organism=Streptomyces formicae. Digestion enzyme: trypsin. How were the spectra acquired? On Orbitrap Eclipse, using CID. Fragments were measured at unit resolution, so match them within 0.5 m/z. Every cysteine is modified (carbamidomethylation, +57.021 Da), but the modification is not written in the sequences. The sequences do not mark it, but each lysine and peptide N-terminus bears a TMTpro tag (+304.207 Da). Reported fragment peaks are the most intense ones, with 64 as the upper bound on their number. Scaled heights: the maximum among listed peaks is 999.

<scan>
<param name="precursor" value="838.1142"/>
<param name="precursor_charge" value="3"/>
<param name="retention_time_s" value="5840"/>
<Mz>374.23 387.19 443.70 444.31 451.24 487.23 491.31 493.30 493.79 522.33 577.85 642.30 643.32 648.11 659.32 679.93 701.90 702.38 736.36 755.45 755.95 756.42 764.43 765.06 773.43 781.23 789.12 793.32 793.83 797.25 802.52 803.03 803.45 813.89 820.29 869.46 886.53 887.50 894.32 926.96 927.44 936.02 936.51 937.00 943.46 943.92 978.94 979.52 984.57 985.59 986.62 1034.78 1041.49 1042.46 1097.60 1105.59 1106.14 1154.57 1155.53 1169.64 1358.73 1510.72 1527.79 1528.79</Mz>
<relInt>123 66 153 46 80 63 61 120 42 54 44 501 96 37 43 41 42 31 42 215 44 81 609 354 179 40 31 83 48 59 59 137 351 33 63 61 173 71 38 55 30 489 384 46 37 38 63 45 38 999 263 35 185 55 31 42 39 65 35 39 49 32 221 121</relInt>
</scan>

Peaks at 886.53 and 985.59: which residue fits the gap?
The residue mass of valine (V) is 99.07, which matches the gap of 99.06.

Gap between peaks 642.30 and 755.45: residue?
It works out to 113.15, which fits leucine or isoleucine (L/I) (residue mass 113.08).

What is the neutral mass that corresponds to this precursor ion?
2511.321 Da; that is (m/z − 1.00728) times 3.

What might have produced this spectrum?
1. WPNALVPFEIDGNLPNQQR (secure)

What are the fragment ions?
443.70 (b5++); 491.31 (b1); 493.30 (b6++); 577.85 (y10++); 642.30 (y5); 643.32 (y5 M+1); 679.93 (b9++); 702.38 (b3); 736.36 (b10++); 755.45 (y6); 764.43 (y13++); 773.43 (b4); 886.53 (b5); 887.50 (b5 M+1); 926.96 (b14-H2O++); 936.02 (b14++); 984.57 (b15++); 985.59 (b6); 986.62 (b6 M+1); 1041.49 (y9); 1042.46 (y9 M+1); 1105.59 (b17++); 1154.57 (y10); 1155.53 (y10 M+1); 1169.64 (b18++); 1358.73 (b9); 1510.72 (y13-NH3); 1527.79 (y13); 1528.79 (y13 M+1)

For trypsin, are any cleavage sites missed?
Zero missed sites.

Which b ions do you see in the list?
b1, b3, b4, b5, b6, b9, b10, b14, b15, b17 and b18.

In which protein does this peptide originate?
Putative sialidase (KY5_7050c, A0A291QKH3), residues 89 to 107.